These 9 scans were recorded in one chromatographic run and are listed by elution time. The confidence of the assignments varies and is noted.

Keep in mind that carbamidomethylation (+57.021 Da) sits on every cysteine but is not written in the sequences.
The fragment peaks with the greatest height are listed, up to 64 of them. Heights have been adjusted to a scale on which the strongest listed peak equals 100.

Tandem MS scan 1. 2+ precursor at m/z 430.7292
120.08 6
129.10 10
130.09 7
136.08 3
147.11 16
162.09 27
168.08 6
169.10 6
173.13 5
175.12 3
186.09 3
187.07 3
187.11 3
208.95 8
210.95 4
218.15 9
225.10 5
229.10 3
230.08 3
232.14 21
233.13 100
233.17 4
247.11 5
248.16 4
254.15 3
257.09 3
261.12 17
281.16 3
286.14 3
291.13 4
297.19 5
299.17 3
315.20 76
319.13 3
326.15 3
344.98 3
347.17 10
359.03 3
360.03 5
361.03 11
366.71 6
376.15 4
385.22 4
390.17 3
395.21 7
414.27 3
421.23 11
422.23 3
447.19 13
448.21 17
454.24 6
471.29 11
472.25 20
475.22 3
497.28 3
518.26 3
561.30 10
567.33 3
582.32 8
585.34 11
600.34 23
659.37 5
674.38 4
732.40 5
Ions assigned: 147.11 (y1), 218.15 (y2), 315.20 (y3), 414.27 (y4), 471.29 (y5), 600.34 (y6), 261.12 (b2), 390.17 (b3), 447.19 (b4), 129.10 (y1-H2O), 130.09 (y1-NH3), 297.19 (y3-H2O), 582.32 (y6-H2O), 233.13 (a2), 169.10 (internal PA), 187.07 (internal EG), 254.15 (internal GVP), 286.14 (internal EGV), 136.08 (Y immonium)
ID: (+26)-AYEGVPAK
P(correct): 85%
Runners-up: none found

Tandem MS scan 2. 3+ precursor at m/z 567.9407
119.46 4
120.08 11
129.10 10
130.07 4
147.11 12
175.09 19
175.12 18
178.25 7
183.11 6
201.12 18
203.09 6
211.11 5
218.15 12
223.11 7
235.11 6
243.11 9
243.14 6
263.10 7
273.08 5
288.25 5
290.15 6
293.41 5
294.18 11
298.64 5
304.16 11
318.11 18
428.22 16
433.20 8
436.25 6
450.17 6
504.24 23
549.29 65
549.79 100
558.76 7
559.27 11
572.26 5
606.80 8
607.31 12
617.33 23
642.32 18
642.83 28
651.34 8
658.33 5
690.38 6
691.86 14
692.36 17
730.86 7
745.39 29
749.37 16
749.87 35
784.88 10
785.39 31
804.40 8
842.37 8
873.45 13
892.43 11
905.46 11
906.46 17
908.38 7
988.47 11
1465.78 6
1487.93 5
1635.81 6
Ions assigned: 175.12 (y1), 436.25 (y7++), 549.29 (y9++), 606.80 (y10++), 642.32 (y11++), 691.86 (y12++), 749.37 (y13++), 784.88 (y14++), 203.09 (b2), 318.11 (b3), 175.09 (a2), 549.79 (y9++ isotope), 607.31 (y10++ isotope), 642.83 (y11++ isotope), 692.36 (y12++ isotope), 749.87 (y13++ isotope), 785.39 (y14++ isotope)
ID: MADVADPEVESRPQR as its M+2 isotope
P(correct): 99%
Runners-up: none found

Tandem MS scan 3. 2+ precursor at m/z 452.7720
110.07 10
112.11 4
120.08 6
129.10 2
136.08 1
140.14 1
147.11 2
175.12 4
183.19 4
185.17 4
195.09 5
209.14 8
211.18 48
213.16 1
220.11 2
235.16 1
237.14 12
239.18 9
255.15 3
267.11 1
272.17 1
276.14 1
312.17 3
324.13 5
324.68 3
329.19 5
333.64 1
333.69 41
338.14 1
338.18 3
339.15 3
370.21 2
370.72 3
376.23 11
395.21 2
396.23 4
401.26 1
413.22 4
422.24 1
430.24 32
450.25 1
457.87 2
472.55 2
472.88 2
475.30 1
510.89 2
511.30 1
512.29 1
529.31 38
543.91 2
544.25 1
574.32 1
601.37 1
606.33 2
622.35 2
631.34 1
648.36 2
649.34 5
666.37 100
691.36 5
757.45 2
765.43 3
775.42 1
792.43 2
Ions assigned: 175.12 (y1), 272.17 (y2), 329.19 (y3), 430.24 (y4), 529.31 (y5), 666.37 (y6), 333.69 (y6++), 765.43 (y7), 239.18 (b2), 376.23 (b3), 475.30 (b4), 255.15 (y2-NH3), 312.17 (y3-NH3), 413.22 (y4-NH3), 511.30 (y5-H2O), 512.29 (y5-NH3), 648.36 (y6-H2O), 649.34 (y6-NH3), 324.68 (y6-H2O++), 112.11 (a1), 211.18 (a2), 209.14 (internal VH-CO), 237.14 (internal VH), 338.18 (internal HVT), 395.21 (internal HVTG), 110.07 (H immonium)
ID: (+26)-IVHVTGPR
P(correct): 85%
Runners-up: none found

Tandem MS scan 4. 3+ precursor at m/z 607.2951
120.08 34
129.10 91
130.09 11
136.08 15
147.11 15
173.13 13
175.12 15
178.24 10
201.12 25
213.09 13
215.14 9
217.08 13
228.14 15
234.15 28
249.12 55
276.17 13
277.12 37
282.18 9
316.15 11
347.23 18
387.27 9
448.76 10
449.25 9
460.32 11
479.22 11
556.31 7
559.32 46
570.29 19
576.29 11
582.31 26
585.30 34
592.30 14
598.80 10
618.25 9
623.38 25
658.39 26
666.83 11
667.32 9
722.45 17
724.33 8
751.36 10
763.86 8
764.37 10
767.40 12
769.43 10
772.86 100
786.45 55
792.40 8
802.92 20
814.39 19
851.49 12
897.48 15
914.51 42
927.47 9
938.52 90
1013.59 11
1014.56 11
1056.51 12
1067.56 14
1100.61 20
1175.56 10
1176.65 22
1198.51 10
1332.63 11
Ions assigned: 147.11 (y1), 234.15 (y2), 347.23 (y3), 814.39 (y7), 927.47 (y8), 1056.51 (y9), 1332.63 (y11), 666.83 (y11++), 724.33 (y12++), 772.86 (y13++), 276.17 (b2), 764.37 (b6), 129.10 (y1-H2O), 130.09 (y1-NH3), 763.86 (y13-H2O++), 120.08 (F immonium)
ID: FKPDFEEITTENISK + a sodium ion in place of a proton (+21.982 Da) (site open)
P(correct): 90%
Runners-up: none found

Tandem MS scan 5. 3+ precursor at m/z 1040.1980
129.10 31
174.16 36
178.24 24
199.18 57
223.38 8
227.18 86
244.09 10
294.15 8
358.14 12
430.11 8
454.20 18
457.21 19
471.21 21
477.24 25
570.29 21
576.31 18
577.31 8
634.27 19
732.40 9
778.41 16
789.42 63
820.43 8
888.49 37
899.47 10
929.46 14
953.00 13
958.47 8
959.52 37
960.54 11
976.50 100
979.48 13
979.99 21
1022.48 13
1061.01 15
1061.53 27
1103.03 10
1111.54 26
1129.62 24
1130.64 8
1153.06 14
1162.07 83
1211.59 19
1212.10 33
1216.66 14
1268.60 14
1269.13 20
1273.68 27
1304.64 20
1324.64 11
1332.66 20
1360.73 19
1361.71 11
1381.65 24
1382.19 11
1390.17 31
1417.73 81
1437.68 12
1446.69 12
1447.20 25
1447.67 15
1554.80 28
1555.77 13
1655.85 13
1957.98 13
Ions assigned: 477.24 (y5), 576.31 (y6), 732.40 (y8), 789.42 (y9), 888.49 (y10), 959.52 (y11), 1129.62 (y13), 1216.66 (y14), 1273.68 (y15), 1360.73 (y16), 1417.73 (y17), 1554.80 (y18), 1655.85 (y19), 1957.98 (y22), 979.48 (y22++), 1061.01 (y23++), 1111.54 (y24++), 1162.07 (y25++), 1211.59 (y26++), 1268.60 (y27++), 1332.66 (y29++), 1390.17 (y30++), 1446.69 (y31++), 227.18 (b2), 1103.03 (y24-NH3++), 1153.06 (y25-H2O++), 1381.65 (y30-NH3++), 1437.68 (y31-H2O++), 199.18 (a2), 244.09 (internal N(deam)GA), 979.99 (y22++ isotope), 1212.10 (y26++ isotope)
ID: ILLN(deam)GANVTTYTSNTHGSGSGIAVGGVVGGSTR
P(correct): 90%
Runners-up: ILLNGAN(deam)VTTYTSNTHGSGSGIAVGGVVGGSTR, probability 5%

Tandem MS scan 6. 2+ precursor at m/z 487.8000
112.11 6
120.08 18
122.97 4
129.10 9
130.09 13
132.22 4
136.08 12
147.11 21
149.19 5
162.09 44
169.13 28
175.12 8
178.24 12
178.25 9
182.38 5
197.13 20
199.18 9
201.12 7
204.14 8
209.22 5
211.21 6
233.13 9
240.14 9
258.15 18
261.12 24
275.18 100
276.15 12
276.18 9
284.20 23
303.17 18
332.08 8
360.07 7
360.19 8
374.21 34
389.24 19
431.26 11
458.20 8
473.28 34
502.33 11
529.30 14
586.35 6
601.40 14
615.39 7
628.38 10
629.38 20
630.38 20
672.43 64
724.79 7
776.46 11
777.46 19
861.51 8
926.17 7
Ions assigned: none made
ID: unknown

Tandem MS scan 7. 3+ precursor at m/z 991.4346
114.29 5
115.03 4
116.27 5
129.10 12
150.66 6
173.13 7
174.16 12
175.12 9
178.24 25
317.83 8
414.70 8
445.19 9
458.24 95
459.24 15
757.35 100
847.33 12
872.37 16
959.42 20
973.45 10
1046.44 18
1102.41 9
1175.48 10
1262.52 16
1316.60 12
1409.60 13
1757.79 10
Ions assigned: 175.12 (y1), 458.24 (y4), 757.35 (y7), 872.37 (y8), 959.42 (y9), 1046.44 (y10), 1175.48 (y11), 1262.52 (y12), 1409.60 (y13), 445.19 (b4), 847.33 (b8), 1316.60 (b13-H2O)
ID: LEDSEGDTVSSITVEFSESSDPSDPADR as its M+1 isotope
P(correct): 90%
Runners-up: none found

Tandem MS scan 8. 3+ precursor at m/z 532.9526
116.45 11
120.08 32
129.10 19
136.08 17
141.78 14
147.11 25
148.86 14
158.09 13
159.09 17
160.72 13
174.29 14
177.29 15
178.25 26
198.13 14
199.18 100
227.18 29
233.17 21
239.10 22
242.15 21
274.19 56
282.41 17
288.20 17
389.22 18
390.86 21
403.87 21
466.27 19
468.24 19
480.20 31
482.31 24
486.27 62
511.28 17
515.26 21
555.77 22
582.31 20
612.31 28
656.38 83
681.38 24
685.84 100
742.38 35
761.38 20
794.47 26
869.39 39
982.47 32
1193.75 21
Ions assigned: 147.11 (y1), 869.39 (y8), 982.47 (y9), 555.77 (y10++), 685.84 (y12++), 742.38 (y13++), 227.18 (b2), 129.10 (y1-H2O), 199.18 (a2), 515.26 (internal LQIC), 120.08 (F immonium)
ID: IIFLQICPDGASIK with a sodium ion in place of a proton (+21.982 Da) (unlocalised)
P(correct): 90%
Runners-up: none found

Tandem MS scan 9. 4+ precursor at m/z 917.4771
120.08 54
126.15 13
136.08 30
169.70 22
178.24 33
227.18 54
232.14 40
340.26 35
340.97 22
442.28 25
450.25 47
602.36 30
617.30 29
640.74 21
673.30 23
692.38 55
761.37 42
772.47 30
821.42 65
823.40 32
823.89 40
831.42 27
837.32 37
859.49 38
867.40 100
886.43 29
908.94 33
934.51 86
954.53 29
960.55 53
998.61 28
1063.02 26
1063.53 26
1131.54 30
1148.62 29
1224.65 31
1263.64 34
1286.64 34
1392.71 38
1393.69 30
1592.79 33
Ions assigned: 232.14 (y2), 450.25 (y4), 692.38 (y6), 821.42 (y7), 934.51 (y8), 1148.62 (y10), 1263.64 (y11), 1392.71 (y12), 1592.79 (y14), 1063.02 (y19++), 227.18 (b2), 340.26 (b3), 1224.65 (b12), 120.08 (F immonium), 136.08 (Y immonium)
ID: ILLPPSACGTITFVAPSGQYTVEDTLLELEFAGR as its M+1 isotope
P(correct): 90%
Runners-up: none found

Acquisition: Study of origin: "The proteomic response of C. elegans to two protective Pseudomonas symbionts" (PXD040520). Derived from Caenorhabditis elegans. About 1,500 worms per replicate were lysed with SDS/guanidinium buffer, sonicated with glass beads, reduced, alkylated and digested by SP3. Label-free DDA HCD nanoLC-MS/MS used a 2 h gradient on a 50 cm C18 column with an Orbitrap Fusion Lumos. The sample: material: whole body; genotype: wild type; treatment: Escherichia coli OP50 (control); time: 12 h post L4 (young adult); medium: peptone-free medium plates. Enzyme used for proteolysis: trypsin. Fragment spectra were generated by HCD and measured on Orbitrap Fusion Lumos.